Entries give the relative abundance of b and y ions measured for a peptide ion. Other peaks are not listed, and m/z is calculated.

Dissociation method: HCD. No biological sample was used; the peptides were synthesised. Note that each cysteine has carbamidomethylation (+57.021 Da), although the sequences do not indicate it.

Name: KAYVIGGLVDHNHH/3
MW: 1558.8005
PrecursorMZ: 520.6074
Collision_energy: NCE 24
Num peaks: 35
156.077 75 y(1)
200.139 16 b(2)
272.622 26 y(4) 2+
293.136 4 y(2)
330.136 12 y(5) 2+
345.203 3 b(7) 2+
363.203 6 b(3)
379.670 20 y(6) 2+
401.745 3 b(8) 2+
407.179 9 y(3)
436.212 2 y(7) 2+
451.279 2 b(9) 2+
462.271 12 b(4)
464.723 7 y(8) 2+
493.234 28 y(9) 2+
544.237 15 y(4)
549.776 48 y(10) 2+
575.355 10 b(5)
577.322 6 b(11) 2+
599.310 35 y(11) 2+
632.377 3 b(6)
634.343 7 b(12) 2+
659.264 33 y(5)
680.841 85 y(12) 2+
689.398 33 b(7)
702.873 72 b(13) 2+
716.360 100 y(13) 2+
758.333 14 y(6)
802.482 23 b(8)
871.417 2 y(7)
901.551 3 b(9)
928.438 4 y(8)
985.460 12 y(9)
1016.578 10 b(10)
1098.544 4 y(10)

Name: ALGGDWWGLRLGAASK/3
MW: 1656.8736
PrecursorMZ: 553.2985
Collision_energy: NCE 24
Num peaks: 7
185.128 10 b(2)
529.809 2 y(10) 2+
622.849 4 y(11) 2+
680.362 2 y(12) 2+
708.873 5 y(13) 2+
737.383 100 y(14) 2+
793.926 2 y(15) 2+

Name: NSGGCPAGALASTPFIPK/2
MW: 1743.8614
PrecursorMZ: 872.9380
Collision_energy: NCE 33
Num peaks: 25
147.113 8 y(1)
202.082 32 b(2)
244.166 100 y(2)
259.104 10 b(3)
316.125 39 b(4)
357.250 9 y(3)
476.156 16 b(5)
601.371 48 y(5)
635.364 14 y(13) 2+
644.246 4 b(7)
701.267 2 b(8)
702.419 11 y(6)
715.379 2 y(14) 2+
772.304 4 b(9)
789.451 16 y(7)
860.488 24 y(8)
885.388 4 b(10)
956.425 3 b(11)
973.572 20 y(9)
1044.609 7 y(10)
1101.630 29 y(11)
1144.505 2 b(13)
1172.667 9 y(12)
1269.720 71 y(13)
1486.772 2 y(15)

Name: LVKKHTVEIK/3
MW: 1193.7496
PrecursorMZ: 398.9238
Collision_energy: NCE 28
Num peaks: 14
147.113 47 y(1)
213.160 19 b(2)
260.197 63 y(2)
363.711 19 y(6) 2+
389.239 12 y(3)
427.758 16 y(7) 2+
468.287 26 b(8) 2+
488.308 12 y(4)
491.806 100 y(8) 2+
524.829 8 b(9) 2+
541.340 91 y(9) 2+
589.356 37 y(5)
726.414 44 y(6)
854.509 36 y(7)

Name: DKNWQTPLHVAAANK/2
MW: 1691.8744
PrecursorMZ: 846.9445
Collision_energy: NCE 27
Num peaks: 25
244.129 25 b(2)
261.156 33 y(2)
332.193 25 y(3)
358.172 25 b(3)
403.230 17 y(4)
474.267 33 y(5)
544.251 17 b(4)
573.336 17 y(6)
672.310 17 b(5)
681.352 8 b(12) 2+
710.394 17 y(7)
716.870 17 b(13) 2+
725.383 58 y(13) 2+
773.358 33 b(6)
773.892 33 b(14) 2+
789.431 33 y(14) 2+
920.531 100 y(9)
1021.579 58 y(10)
1120.553 17 b(9)
1149.637 33 y(11)
1219.622 17 b(10)
1290.659 17 b(11)
1335.717 33 y(12)
1361.696 17 b(12)
1432.733 17 b(13)